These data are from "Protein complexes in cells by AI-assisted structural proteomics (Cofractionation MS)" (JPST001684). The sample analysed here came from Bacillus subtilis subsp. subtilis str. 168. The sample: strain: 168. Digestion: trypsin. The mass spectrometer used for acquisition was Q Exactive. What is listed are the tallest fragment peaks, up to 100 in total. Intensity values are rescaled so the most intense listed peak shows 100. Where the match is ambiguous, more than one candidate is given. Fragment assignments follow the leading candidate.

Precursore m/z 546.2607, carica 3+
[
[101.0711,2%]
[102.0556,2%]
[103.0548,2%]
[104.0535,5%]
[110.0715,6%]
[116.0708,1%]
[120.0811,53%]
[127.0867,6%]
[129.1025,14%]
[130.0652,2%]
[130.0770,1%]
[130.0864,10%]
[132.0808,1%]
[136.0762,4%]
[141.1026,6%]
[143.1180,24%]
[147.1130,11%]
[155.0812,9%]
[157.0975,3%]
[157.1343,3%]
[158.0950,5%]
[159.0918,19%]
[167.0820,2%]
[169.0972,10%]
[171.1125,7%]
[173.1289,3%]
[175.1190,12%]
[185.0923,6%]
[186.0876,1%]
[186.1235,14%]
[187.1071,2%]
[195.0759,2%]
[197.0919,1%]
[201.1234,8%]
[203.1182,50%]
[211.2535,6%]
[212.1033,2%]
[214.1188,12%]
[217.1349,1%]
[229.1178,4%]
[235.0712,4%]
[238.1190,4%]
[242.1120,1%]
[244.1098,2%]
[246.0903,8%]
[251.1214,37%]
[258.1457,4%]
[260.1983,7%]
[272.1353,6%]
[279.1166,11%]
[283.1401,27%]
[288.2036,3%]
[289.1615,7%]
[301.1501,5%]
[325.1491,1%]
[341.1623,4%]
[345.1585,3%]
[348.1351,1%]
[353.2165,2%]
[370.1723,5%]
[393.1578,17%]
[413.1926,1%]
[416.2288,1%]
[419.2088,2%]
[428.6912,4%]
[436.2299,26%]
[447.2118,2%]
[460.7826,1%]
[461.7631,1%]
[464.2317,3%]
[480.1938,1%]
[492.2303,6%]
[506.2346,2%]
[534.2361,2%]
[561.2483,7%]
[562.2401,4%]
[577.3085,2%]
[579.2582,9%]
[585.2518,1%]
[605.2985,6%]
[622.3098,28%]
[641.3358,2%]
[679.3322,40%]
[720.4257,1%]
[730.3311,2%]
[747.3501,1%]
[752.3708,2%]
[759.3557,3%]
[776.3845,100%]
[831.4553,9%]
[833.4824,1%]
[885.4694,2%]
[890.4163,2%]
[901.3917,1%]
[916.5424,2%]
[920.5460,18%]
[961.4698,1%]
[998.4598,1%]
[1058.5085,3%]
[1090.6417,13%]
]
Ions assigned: 175.1190 = y1; 289.1615 = y2; 436.2299 = y3; 622.3098 = y4; 679.3322 = y5; 776.3845 = y6; 961.4698 = y8; 1058.5085 = y9; 279.1166 = b2; 393.1578 = b3; 492.2303 = b4; 579.2582 = b5; 747.3501 = b7; 158.0950 = y1-NH3; 272.1353 = y2-NH3; 419.2088 = y3-NH3; 759.3557 = y6-NH3; 561.2483 = b5-H2O; 730.3311 = b7-NH3; 251.1214 = a2; 464.2317 = a4; 127.0867 = int(PG-CO); 141.1026 = int(PA-CO); 155.0812 = int(PG); 157.0975 = int(SP-CO); 167.0820 = int(SP-H2O); 169.0972 = int(PA); 185.0923 = int(SP); 186.0876 = int(AN); 186.1235 = int(NV-CO); 187.1071 = int(VS); 212.1033 = int(NP); 214.1188 = int(NV); 244.1098 = int(GW); 246.0903 = int(MN); 283.1401 = int(PAN); 301.1501 = int(NVS); 341.1623 = int(PGW); 345.1585 = int(MNV); 370.1723 = int(SPAN); 104.0535 = M immonium; 120.0811 = F immonium; 159.0918 = W immonium
Candidates:
- FMNVSPANPGWFNR (99%)
Elemental formula: C75H105N21O19S | Theoretical neutral mass: 1635.7616 Da | Mass error: -0.8 ppm | Share of listed intensity explained: 65% | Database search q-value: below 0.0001 | Source protein: Transketolase (tkt, P45694) | Precursor neutral mass: 1635.760 Da